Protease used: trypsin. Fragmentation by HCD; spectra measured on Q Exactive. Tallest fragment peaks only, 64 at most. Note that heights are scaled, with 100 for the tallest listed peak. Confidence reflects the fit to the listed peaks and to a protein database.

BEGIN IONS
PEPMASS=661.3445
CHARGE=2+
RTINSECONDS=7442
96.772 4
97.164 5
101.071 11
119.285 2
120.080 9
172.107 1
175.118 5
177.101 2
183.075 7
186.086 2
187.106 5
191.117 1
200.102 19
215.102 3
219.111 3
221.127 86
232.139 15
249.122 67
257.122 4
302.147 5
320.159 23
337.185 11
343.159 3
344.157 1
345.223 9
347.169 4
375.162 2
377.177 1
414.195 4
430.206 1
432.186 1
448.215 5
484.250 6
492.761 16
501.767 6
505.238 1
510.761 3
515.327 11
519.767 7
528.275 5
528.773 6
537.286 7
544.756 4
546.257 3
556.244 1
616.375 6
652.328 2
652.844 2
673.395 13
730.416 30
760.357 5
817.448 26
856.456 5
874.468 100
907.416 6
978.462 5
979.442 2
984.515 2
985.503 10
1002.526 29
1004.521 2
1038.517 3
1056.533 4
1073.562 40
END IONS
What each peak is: -
Rank 1: no peptide assigned
Observed mass: 1320.674 Da